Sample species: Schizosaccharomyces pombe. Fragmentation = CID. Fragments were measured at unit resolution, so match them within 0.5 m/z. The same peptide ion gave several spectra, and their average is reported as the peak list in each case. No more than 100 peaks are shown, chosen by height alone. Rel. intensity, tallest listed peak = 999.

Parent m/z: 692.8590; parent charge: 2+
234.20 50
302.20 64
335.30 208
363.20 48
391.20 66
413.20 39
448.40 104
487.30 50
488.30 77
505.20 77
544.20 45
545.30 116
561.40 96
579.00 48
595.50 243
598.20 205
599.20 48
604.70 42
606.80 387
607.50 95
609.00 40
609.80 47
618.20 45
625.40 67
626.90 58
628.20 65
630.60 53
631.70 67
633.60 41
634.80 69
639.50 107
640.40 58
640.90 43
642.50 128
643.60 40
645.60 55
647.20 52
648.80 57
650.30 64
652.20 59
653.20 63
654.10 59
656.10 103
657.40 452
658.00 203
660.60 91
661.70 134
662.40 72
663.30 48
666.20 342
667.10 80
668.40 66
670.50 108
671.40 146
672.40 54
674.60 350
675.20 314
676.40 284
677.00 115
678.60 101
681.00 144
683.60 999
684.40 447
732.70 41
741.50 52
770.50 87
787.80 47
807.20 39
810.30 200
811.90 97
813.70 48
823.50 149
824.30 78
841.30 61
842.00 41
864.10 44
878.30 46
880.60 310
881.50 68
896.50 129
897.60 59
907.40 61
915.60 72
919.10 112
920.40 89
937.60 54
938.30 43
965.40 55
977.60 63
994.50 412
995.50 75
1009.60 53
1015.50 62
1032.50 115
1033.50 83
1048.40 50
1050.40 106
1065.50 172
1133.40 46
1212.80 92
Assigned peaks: 683.60 (parent-H2O²⁺) | 657.40 (y12²⁺) | 994.50 (y9) | 606.80 (y11²⁺) | 880.60 (y8) | 335.30 (y3) | 1065.50 (y10) | 823.50 (y7) | 545.30 (b6-NH3) | 1032.50 (b10-H2O) | 1050.40 (b10) | 448.40 (y4) | 561.40 (y5) | 1212.80 (y11) | 920.40 (b9-NH3) | 505.20 (b5) | 488.30 (b5-NH3) | 995.50 (y9+i) | 881.50 (y8+i) | 391.20 (b4) | 302.20 (b3-H2O) | 977.60 (y9-NH3) | 937.60 (b9) | 487.30 (b5-H2O) | 234.20 (y2) | 363.20 (a4)
Proposed peptides:
1. ATFANGFDLLTSK, probability 99%
Modifications: none | Calculated monoisotopic mass: 1383.7034 Da | Bonds covered: 10 of 12 | Protein's organism: Schizosaccharomyces pombe | Residues the ladder does not order: F7-D8, S12-K13